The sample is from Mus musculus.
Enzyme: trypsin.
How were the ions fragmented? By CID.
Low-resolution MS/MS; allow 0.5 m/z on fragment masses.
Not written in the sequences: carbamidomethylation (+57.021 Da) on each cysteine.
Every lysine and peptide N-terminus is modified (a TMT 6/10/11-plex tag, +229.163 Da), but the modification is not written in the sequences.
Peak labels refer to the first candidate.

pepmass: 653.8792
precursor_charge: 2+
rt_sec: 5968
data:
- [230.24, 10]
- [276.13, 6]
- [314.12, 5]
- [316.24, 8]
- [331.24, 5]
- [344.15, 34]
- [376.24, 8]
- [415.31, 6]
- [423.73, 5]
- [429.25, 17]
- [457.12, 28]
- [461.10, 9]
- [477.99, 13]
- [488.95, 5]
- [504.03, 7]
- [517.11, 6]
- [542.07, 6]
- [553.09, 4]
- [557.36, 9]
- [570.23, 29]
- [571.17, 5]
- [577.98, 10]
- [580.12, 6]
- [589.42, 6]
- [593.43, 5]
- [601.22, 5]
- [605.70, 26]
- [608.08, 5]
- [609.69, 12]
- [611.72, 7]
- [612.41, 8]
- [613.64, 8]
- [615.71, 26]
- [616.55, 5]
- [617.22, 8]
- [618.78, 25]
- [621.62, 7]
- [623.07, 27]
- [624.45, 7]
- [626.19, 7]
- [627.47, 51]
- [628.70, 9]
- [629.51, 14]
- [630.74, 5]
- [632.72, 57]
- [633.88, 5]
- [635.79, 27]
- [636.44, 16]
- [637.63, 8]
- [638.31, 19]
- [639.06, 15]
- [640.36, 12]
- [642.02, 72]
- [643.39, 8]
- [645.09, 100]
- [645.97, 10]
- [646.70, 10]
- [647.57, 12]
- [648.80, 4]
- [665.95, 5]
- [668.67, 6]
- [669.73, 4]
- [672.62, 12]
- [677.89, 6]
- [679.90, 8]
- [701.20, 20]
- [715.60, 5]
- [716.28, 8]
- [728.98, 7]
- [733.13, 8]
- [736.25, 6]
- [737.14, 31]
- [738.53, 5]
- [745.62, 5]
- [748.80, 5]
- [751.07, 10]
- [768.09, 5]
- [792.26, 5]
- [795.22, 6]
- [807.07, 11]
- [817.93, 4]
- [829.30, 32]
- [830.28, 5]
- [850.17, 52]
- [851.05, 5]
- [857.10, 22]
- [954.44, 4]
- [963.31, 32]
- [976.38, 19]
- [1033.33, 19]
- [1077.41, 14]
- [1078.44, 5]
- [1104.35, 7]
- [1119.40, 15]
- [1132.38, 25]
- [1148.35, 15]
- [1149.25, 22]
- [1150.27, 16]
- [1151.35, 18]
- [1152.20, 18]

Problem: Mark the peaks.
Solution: 344.15: b1 | 429.25: a2 | 457.12: b2 | 461.10: y4-NH3 | 477.99: y4 | 553.09: b3-NH3 | 570.23: b3 | 571.17: b3 isotope | 645.09: parent-H2O(2+) | 701.20: b4 | 737.14: y6 | 829.30: b5 | 830.28: b5 isotope | 850.17: y7 | 851.05: y7 isotope | 963.31: y8 | 976.38: b6 | 1033.33: b7 | 1132.38: b8

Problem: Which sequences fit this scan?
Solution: NIIMQFGVR, 99%